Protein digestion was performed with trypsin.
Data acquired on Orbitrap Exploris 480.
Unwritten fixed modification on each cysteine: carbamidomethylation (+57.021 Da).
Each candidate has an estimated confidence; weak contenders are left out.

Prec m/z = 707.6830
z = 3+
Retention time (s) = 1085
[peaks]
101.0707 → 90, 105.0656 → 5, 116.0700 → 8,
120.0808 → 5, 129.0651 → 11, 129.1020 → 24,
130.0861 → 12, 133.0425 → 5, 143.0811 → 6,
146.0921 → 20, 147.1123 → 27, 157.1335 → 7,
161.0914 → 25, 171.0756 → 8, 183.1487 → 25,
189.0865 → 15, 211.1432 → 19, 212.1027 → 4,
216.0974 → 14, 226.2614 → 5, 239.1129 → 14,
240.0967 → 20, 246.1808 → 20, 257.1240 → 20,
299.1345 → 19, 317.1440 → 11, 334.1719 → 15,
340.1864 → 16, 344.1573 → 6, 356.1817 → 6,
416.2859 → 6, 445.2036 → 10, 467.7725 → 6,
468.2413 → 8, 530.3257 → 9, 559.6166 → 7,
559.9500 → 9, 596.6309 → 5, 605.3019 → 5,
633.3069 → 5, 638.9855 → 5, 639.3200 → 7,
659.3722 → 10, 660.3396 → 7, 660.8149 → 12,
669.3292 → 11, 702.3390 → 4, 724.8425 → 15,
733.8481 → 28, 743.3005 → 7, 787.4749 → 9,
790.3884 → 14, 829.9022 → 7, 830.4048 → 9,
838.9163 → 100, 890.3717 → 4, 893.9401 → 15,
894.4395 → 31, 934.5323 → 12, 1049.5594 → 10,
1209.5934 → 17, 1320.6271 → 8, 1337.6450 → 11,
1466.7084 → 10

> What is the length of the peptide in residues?
It has 18 residues.

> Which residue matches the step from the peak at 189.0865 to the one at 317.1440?
Gap of 128.0575 observed, consistent with residue mass 128.0586 for glutamine (Q).

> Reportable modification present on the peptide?
No modification to report.

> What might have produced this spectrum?
TSQQPLEQCDFKENGLVK, 99%

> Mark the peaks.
[(838.9163, "y14++"), (101.0707, "immonium Q"), (894.4395, "b8-H2O"), (733.8481, "y12++"), (147.1123, "y1"), (183.1487, "PL-CO internal"), (161.0914, "a2"), (129.1020, "y1-H2O"), (257.1240, "QQ internal"), (246.1808, "y2"), (211.1432, "PL internal"), (299.1345, "b3-H2O"), (1209.5934, "y10"), (340.1864, "PLE internal"), (189.0865, "b2"), (724.8425, "y12-H2O++"), (893.9401, "y15-H2O++"), (216.0974, "SQ internal"), (790.3884, "y13++"), (130.0861, "y1-NH3"), (934.5323, "y8"), (660.8149, "y11-NH3++"), (1337.6450, "y11"), (669.3292, "y11++"), (317.1440, "b3"), (659.3722, "y6"), (1049.5594, "y9"), (1466.7084, "y12"), (445.2036, "b4"), (787.4749, "y7"), (530.3257, "y5"), (830.4048, "y14-NH3++"), (1320.6271, "y11-NH3"), (468.2413, "QPLE internal"), (171.0756, "b2-H2O"), (743.3005, "PLEQCD internal"), (829.9022, "y14-H2O++"), (467.7725, "y8++"), (344.1573, "SQQ internal"), (416.2859, "y4"), (605.3019, "y10++"), (133.0425, "immonium C(cam)"), (120.0808, "immonium F")]

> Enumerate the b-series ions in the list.
b2, b3 and b4.